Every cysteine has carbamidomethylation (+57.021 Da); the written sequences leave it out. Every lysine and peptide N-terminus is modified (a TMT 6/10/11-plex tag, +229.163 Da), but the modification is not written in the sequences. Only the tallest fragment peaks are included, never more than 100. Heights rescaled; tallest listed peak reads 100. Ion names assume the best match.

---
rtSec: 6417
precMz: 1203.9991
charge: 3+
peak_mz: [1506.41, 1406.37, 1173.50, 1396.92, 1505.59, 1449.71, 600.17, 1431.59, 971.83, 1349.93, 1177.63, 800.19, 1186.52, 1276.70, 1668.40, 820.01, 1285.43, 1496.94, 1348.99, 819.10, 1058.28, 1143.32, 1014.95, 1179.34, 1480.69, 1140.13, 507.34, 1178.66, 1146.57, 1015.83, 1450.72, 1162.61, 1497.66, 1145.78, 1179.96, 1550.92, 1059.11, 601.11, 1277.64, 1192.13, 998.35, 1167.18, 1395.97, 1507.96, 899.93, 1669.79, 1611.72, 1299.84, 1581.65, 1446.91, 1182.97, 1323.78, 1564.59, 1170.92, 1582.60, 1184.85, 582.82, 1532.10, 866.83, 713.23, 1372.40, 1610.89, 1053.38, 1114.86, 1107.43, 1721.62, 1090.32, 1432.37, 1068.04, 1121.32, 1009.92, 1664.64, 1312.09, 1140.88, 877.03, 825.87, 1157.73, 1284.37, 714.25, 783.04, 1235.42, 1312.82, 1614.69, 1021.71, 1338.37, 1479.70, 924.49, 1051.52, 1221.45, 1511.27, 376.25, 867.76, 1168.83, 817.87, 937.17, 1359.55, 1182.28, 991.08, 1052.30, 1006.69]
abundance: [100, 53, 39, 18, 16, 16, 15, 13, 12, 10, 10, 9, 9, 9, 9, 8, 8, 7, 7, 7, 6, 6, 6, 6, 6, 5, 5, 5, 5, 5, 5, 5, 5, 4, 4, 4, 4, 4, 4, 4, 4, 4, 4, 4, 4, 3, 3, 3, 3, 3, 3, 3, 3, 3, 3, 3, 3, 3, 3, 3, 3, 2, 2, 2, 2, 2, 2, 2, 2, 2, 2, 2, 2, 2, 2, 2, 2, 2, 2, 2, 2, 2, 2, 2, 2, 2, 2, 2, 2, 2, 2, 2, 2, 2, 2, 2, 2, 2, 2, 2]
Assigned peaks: 600.17 -> y(6), 713.23 -> y(7) +L, 800.19 -> y(8) +S, 1581.65 -> y(15), 1107.43 -> y(21)++, 1276.70 -> y(24)++ +PLQ, 1312.09 -> y(25)++ +A, 1431.59 -> y(28)++ +APA, 819.10 -> b(6), 1058.28 -> b(9) +PAA, 971.83 -> b(17)++, 1014.95 -> b(18)++ +S, 1348.99 -> b(24)++, 1449.71 -> b(26)++ +IS, 1505.59 -> b(27)++ +L, 1610.89 -> b(29)++ +PL, 1564.59 -> y(15)-NH3, 1614.69 -> b(14)-H2O, 1396.92 -> b(25)-H2O++ or b(25)-NH3++, 1668.40 -> y(16) or b(30)++, 601.11 -> y(6) isotope, 1059.11 -> b(9) isotope, 1582.60 -> y(15) isotope
Top candidate: NSFGLAPAAPLQVHVPLSPNQTVEISLPLNTVG 0.99
Mods: only the fixed ones | Calculated monoisotopic mass: 3608.9769 Da | Mass error: -0.4 ppm | Bonds covered: 12 of 32 | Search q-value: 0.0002 | Protein's organism: Mus musculus | Specificity: one end was not made by the enzyme

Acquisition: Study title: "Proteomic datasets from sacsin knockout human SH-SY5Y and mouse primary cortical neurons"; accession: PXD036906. The sample under study is from Mus musculus. Protein digestion was performed with trypsin. Precursor fragmentation: CID. Fragments were measured at unit resolution, so match them within 0.5 m/z.